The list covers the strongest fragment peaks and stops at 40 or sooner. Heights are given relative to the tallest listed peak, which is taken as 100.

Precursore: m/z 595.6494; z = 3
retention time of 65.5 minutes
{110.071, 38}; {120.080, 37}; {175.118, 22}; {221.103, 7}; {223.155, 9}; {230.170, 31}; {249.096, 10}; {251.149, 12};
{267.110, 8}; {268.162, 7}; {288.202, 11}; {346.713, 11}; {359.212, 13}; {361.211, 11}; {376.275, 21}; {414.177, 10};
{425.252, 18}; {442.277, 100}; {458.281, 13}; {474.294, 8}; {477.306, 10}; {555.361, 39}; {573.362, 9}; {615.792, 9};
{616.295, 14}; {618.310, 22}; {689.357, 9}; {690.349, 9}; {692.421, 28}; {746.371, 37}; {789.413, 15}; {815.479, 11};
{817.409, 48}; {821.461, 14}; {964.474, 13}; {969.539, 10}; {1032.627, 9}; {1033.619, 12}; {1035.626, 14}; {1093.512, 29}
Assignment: (+229.16)-EVC(+57.02)AGAFEHLPGLR
Match confidence: 99%
Next best: none
Mods: a TMT 6/10/11-plex tag on the N-terminus and carbamidomethylation on C3; Theoretical neutral mass: 1783.9242 Da; Intensity explained: 79%; Backbone bonds with an ion: 11 of 13; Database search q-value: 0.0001; Protein: Trophoblast glycoprotein (Tpbg, Q9Z0L0); Organism: Mus musculus; Order not fixed by the main ion series: A4-G5, P11-G12
Peak identities: 110.071 imm(H); 120.080 imm(F); 175.118 y1; 223.155 internal-HL-CO; 230.170 tag ion; 249.096 internal-EH-H2O; 251.149 internal-HL; 267.110 internal-EH; 288.202 y2; 346.713 y6 2+; 359.212 b1; 414.177 internal-FEH; 425.252 y4-NH3; 442.277 y4; 458.281 b2; 555.361 y5; 615.792 b9 2+; 618.310 b3; 692.421 y6; 746.371 b5; 789.413 a6; 817.409 b6; 821.461 y7; 964.474 b7; 1093.512 b8

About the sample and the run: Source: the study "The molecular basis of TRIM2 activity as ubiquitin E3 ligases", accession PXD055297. The study covers Homo sapiens and Mus musculus. Experimental condition: method: TMT isobaric labelling, high pH reversed-phase fractionation, nanoLC-MS/MS DDA; fraction: fraction 11. Protease: trypsin. Ions fragmented via HCD.